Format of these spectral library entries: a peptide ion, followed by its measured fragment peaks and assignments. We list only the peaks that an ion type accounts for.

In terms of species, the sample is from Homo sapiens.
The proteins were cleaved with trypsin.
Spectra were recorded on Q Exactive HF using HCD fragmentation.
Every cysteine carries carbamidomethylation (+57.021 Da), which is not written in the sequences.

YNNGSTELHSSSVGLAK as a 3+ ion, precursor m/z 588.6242
110.072 : 135 = imm H; 129.103 : 487 = y1-H2O
130.086 : 130 = y1-NH3; 136.076 : 999 = imm Y
147.113 : 249 = y1; 218.150 : 133 = y2
244.164 : 127 = y5²⁺; 261.086 : 102 = b2-NH3
278.114 : 158 = b2; 614.832 : 77 = y12²⁺
661.388 : 60 = y7; 680.301 : 48 = b13-NH3²⁺
686.855 : 108 = y14²⁺; 735.365 : 64 = y15-NH3²⁺
743.877 : 123 = y15²⁺; 748.421 : 173 = y8
792.384 : 88 = y16-NH3²⁺; 885.476 : 147 = y9
998.563 : 64 = y10
Chance of being right: 99%

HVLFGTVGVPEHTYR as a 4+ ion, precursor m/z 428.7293
110.072 : 394 = imm H; 120.081 : 482 = imm F
175.119 : 134 = y1; 209.140 : 186 = a2
237.135 : 261 = b2; 288.649 : 189 = y4²⁺
350.219 : 189 = b3; 392.693 : 121 = y6-H2O²⁺
401.696 : 999 = y6²⁺; 439.231 : 160 = y3
554.307 : 140 = b5; 576.291 : 317 = y4
705.334 : 145 = y5; 802.385 : 482 = y6
Chance of being right: 99%

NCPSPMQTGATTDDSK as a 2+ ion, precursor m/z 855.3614
129.103 : 156 = y1-H2O; 147.113 : 152 = y1
185.092 : 176 = internal PS; 234.145 : 255 = y2
247.086 : 187 = a2; 275.081 : 999 = b2
349.172 : 104 = y3; 626.281 : 407 = y12²⁺
666.300 : 233 = y6; 669.801 : 104 = y13²⁺
718.326 : 606 = y14²⁺; 737.337 : 155 = y7
794.359 : 459 = y8; 895.401 : 417 = y9
1006.442 : 166 = y10-NH3; 1023.471 : 182 = y10
1154.509 : 140 = y11; 1251.553 : 688 = y12
1338.573 : 146 = y13; 1417.610 : 124 = y14-H2O
1418.635 : 104 = y14-NH3; 1435.646 : 833 = y14
Chance of being right: 99%